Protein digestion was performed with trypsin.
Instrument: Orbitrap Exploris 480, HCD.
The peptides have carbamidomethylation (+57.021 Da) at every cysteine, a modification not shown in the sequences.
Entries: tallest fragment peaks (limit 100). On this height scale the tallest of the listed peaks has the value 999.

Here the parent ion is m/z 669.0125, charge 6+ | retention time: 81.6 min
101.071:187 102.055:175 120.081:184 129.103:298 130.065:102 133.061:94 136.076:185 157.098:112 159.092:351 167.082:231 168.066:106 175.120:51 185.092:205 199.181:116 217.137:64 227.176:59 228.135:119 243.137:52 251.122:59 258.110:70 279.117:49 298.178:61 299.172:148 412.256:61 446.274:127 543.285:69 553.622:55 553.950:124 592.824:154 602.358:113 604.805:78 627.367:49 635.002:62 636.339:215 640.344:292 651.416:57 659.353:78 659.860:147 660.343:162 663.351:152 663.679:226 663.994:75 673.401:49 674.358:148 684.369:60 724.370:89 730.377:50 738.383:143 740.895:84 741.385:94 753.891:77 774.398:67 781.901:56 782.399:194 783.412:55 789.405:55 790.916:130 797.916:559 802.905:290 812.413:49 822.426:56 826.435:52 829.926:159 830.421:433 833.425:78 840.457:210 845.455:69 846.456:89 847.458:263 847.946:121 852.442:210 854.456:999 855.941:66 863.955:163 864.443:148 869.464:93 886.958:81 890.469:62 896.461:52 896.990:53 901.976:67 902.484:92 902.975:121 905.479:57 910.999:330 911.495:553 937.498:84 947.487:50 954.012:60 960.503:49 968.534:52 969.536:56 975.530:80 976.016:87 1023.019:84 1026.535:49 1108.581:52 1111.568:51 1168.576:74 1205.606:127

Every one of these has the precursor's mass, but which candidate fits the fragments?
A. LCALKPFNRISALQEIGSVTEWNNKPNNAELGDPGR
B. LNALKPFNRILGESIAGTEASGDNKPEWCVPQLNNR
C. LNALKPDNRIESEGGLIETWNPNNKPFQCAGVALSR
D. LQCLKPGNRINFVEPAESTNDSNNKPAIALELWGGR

C, which is LNALKPDNRIESEGGLIETWNPNNKPFQCAGVALSR.

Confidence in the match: 99%
Fragment assignments:
y1	175.120
y4	446.274
y6	602.358
y7	673.401
y8	833.425
y11	1205.606
y13^2	724.370
y15^2	829.926
y15^3	553.622
y16^2	886.958
b2	228.135
b3	299.172
b4	412.256
b13^2	740.895
b15^2	797.916
b16^2	854.456
b17^2	910.999
b18^2	975.530
b19^3	684.369
b15-17^2	789.405
b16-18^2	845.455
b17-17^2	902.484
imm(Q)	101.071
imm(E)	102.055
imm(F)	120.081
imm(W)	159.092
b17^2 isotope	911.495